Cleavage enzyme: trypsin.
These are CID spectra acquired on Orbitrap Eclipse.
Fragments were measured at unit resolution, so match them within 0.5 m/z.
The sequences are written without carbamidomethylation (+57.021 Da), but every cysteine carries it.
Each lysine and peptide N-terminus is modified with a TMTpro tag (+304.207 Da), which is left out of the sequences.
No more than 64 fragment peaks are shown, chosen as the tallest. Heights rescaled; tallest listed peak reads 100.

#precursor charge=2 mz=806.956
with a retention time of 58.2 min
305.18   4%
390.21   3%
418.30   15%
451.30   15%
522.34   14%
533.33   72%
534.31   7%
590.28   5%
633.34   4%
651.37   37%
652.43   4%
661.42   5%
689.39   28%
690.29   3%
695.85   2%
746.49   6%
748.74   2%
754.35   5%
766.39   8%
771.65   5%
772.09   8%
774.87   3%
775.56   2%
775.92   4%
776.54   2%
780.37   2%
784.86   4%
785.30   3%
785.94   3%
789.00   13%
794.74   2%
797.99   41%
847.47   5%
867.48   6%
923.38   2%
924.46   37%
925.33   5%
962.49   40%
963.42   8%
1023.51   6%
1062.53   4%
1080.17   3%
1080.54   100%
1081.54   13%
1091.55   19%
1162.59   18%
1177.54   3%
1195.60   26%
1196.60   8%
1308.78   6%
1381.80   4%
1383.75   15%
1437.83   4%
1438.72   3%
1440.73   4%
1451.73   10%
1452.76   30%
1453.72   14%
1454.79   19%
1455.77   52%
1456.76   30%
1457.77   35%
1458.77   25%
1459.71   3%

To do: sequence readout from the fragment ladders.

The neutral mass is 1611.897 Da for the 2+ precursor at m/z 806.956.

Starting from water plus a proton (19.018), the y series reads from the C-terminus:
y1 451.30: +432.28 = K(+304.21)
y2 522.34: +71.04 = A
y3 651.37: +129.03 = E
y4 766.39: +115.02 = D
y5 867.48: +101.09 = T
y6 924.46: +56.98 = G
y7 1023.51: +99.05 = V
y8 1080.54: +57.03 = G
y9 1195.60: +115.06 = D
Remainder from the last y ion to MH+: 417.30 = L/I with the terminal +304.21

From a start of one proton (1.007), the b ions read from the N-terminal end:
b1 418.30: +417.29 = L/I with the terminal +304.21
b2 533.33: +115.03 = D
b3 590.28: +56.95 = G
b4 689.39: +99.11 = V
b5 746.49: +57.10 = G
b6 847.47: +100.98 = T
b7 962.49: +115.02 = D
b8 1091.55: +129.06 = E
b9 1162.59: +71.04 = A
Remaining mass between the last b ion and MH+ - H2O: 432.30 = K(+304.21)

The matching sequence is LDGVGTDEAK, which has a calculated mass of 1611.896 Da. The masses do not tell L from I, so that choice is not read from the ladders.

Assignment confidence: firm
Fragment ions:
y1	451.30
y2	522.34
y3	651.37
y4	766.39
y5	867.48
y6	924.46
y7	1023.51
y8	1080.54
y9	1195.60
b1	418.30
b2	533.33
b3	590.28
b4	689.39
b5	746.49
b6	847.47
b7	962.49
b8	1091.55
b9	1162.59
y3-H2O	633.34
y8-H2O	1062.53
y9-H2O	1177.54
a1	390.21
a4	661.42
precursor-H2O++	797.99
b2 iso1	534.31
y3 iso1	652.43
b4 iso1	690.29
y6 iso1	925.33
b7 iso1	963.42
y8 iso1	1081.54
y9 iso1	1196.60